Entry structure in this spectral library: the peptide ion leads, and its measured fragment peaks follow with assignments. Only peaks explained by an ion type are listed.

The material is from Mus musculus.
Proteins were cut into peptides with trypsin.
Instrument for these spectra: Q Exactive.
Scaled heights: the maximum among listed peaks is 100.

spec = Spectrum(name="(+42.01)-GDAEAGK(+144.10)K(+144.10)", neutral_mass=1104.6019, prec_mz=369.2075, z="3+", mz=np.array([100.039, 102.055, 145.109, 187.071, 215.066, 258.108, 282.210, 286.103, 291.215, 310.720, 346.239, 401.262, 401.755, 410.760, 446.277, 530.306, 620.434, 691.475]), intensity=np.array([18, 17, 28, 8, 30, 8, 5, 11, 100, 47, 85, 8, 32, 20, 5, 10, 5, 4]), ion=["b1", "immonium E", "cleaved tag", "a2", "b2", "a3", "y2^2", "b3", "y1", "y3^2", "y4^2", "internal-AGK(+144.10)", "y5-H2O^2", "y5^2", "y6^2", "internal-EAGK(+144.10)", "y3", "y4"])
Reliability: 0.99